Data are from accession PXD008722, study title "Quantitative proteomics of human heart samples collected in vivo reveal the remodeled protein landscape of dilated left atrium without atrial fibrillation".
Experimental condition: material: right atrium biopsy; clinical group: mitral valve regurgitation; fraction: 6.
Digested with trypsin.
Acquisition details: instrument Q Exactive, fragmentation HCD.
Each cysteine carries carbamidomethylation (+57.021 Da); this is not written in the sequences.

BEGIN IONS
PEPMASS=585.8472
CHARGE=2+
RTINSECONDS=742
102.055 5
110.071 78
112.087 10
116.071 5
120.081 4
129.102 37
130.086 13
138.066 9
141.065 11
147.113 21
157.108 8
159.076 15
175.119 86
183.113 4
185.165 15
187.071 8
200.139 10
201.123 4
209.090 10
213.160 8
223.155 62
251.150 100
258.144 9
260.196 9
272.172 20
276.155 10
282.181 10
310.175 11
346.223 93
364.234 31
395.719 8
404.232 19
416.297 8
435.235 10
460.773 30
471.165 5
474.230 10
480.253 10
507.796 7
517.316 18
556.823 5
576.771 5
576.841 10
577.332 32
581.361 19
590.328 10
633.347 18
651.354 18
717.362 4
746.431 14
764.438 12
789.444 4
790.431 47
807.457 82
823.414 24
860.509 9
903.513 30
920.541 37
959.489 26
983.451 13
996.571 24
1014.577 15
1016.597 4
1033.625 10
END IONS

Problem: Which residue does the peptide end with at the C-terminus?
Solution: Arginine, symbol R.

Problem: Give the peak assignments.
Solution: 175.119 (y1); 581.361 (y4); 807.457 (y6); 404.232 (y6^2+); 920.541 (y7); 460.773 (y7^2+); 1033.625 (y8); 517.316 (y8^2+); 251.150 (b2); 364.234 (b3); 590.328 (b5); 996.571 (b8); 157.108 (y1-18); 789.444 (y6-18); 790.431 (y6-17); 395.719 (y6-17^2+); 903.513 (y7-17); 1016.597 (y8-17); 346.223 (b3-18); 223.155 (a2); 576.841 (prec-18^2+); 577.332 (prec-17^2+); 633.347 (int. PEHIR); 102.055 (immonium E); 110.071 (immonium H); 112.087 (immonium R-17)

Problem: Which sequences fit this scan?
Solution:
1) HLLPEHIRR - high, 98%

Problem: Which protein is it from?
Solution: Mitochondrial intermediate peptidase (MIPEP, Q99797), residues 232 to 240.

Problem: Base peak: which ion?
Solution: Peak m/z 251.150 -> b2: the first 2 residues (HL), charge 1+.

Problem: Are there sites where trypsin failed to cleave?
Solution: Yes, 1: after R8.